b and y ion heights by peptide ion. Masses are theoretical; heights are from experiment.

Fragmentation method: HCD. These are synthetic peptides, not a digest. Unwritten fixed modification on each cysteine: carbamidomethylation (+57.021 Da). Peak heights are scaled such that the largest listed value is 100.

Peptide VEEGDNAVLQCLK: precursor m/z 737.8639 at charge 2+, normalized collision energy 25
147.11 13 y1
229.12 78 b2
260.20 7 y2
358.16 18 b3
415.18 4 b4
420.23 38 y3
530.21 12 b5
530.78 1 y9++
548.29 44 y4
559.29 2 y10++
623.81 35 y11++
644.25 5 b6
661.37 100 y5
688.33 14 y12++
715.29 18 b7
760.44 58 y6
814.36 11 b8
831.48 32 y7
927.44 6 b9
945.52 27 y8
1055.50 4 b10
1060.55 13 y9
1117.57 49 y10
1215.53 2 b11
1246.61 61 y11
1328.62 2 b12
1375.65 4 y12

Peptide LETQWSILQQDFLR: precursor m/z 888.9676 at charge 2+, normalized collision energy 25
175.12 12 y1
243.13 28 b2
288.20 8 y2
344.18 9 b3
435.27 12 y3
460.25 1 y7++
472.24 18 b4
550.30 19 y4
653.35 9 y10++
658.32 26 b5
678.36 34 y5
717.38 9 y11++
745.35 11 b6
767.90 21 y12++
806.42 63 y6
832.43 1 y13++
858.44 13 b7
919.50 93 y7
971.52 8 b8
1032.58 35 y8
1099.58 5 b9
1119.62 100 y9
1227.64 3 b10
1305.69 63 y10
1342.66 2 b11
1433.75 6 y11
1489.73 1 b12
1534.80 8 y12
1602.82 1 b13

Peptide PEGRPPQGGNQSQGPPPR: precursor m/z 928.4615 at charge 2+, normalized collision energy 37
227.10 14 b2
440.23 52 b4
466.28 14 y4
523.30 15 y5
708.85 40 y14++
815.41 68 y16++
866.45 14 y8
1094.53 21 y11
1222.59 17 y12
1319.65 21 y13
1390.65 20 b14
1416.70 100 y14